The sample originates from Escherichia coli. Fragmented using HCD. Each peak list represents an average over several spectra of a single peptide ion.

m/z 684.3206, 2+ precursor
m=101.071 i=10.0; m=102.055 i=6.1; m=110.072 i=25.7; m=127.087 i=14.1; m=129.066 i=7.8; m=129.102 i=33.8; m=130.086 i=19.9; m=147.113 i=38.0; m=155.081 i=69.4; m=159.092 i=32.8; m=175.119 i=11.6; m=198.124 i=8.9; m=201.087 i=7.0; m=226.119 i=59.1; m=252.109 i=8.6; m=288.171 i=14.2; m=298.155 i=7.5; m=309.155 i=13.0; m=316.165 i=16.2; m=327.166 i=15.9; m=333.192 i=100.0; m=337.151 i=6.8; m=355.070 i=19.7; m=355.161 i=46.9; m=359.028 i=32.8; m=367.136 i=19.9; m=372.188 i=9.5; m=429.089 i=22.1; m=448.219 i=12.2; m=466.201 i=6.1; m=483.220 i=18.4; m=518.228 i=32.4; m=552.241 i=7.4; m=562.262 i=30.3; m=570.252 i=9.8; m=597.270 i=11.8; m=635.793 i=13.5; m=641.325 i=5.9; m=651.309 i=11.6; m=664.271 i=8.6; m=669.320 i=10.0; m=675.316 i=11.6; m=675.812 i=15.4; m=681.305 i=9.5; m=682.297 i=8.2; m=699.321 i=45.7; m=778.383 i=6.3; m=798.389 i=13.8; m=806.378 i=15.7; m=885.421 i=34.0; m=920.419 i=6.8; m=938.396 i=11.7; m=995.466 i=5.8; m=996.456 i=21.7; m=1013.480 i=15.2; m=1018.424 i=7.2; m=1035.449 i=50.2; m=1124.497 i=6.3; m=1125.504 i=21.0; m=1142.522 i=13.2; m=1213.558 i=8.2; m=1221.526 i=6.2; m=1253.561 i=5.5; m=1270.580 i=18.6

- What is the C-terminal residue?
  That is lysine (K).

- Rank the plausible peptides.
  1. PGAEQSVHNDWK, probability 99%

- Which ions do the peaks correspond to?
  333.192  y2
155.081  b2
226.119  b3
1035.449  b10
355.161  b4
699.321  y5
147.113  y1
885.421  y7
129.102  y1-H2O
159.092  Imm-W
518.228  b10 2+
562.262  y4
110.072  Imm-H
996.456  y8-NH3
1125.504  y9-NH3
130.086  y1-NH3
367.136  int HND
1270.580  y11
483.220  b5
316.165  y2-NH3
327.166  a4
806.378  b8
675.812  prec-NH3 2+
1013.480  y8
127.087  a2
798.389  y6
635.793  y11 2+
1142.522  y9
448.219  y3
651.309  b7-H2O
675.316  prec-H2O 2+
101.071  Imm-Q
669.320  b7
570.252  b6
681.305  y5-H2O
198.124  a3
252.109  int HN
682.297  y5-NH3
1213.558  y10
129.066  int GA
552.241  b6-H2O
1018.424  b10-NH3
201.087  int AE
337.151  b4-H2O
920.419  b9
778.383  a8
1221.526  b11
102.055  Imm-E
466.201  int VHND
641.325  a7
995.466  y8-H2O
1253.561  y11-NH3

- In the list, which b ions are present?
  b2, b3, b4, b5, b6, b7, b8, b9, b10 and b11.